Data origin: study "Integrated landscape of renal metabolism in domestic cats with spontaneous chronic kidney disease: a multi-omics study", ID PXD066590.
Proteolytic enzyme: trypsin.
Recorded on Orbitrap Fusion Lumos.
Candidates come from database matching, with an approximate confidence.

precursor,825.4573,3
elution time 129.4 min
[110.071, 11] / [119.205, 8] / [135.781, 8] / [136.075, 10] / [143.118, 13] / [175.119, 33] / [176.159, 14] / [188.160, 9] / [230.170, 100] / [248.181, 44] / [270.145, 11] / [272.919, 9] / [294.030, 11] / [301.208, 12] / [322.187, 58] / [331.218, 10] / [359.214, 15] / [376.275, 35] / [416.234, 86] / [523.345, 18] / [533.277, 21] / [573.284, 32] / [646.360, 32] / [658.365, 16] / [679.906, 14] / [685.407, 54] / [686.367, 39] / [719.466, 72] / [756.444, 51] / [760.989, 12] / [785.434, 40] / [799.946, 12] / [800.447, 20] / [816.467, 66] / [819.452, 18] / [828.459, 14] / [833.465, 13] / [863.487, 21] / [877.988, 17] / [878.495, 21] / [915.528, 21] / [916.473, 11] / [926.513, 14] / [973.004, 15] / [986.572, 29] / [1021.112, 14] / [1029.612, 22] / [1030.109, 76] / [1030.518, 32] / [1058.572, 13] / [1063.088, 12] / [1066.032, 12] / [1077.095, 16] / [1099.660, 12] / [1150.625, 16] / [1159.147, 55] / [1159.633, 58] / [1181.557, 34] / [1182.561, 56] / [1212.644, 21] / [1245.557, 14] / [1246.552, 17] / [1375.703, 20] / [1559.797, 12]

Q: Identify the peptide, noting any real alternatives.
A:
- (tmt)-ESSIIGVALYSSTK(tmt)EEFR, confident, 99%

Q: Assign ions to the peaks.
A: 136.075 Y immonium, 175.119 y1, 230.170 intact tag, 322.187 y2, 331.218 a1, 359.214 b1, 533.277 b3, 646.360 b4, 816.467 b6, 819.452 precursor-H2O^3, 915.528 b7, 986.572 b8, 1058.572 y17^2, 1077.095 b16^2, 1099.660 b9, 1150.625 b17^2, 1212.644 y8, 1375.703 y9
Likely co-fragmented peptide: (tmt)-LEGGVAC(cam)NVVPATM(ox)SASFDFR, charge 3, m/z 825.07; its peaks: 685.407 b5, 756.444 b6, 916.473 b7, 1030.518 b8, 1245.557 y11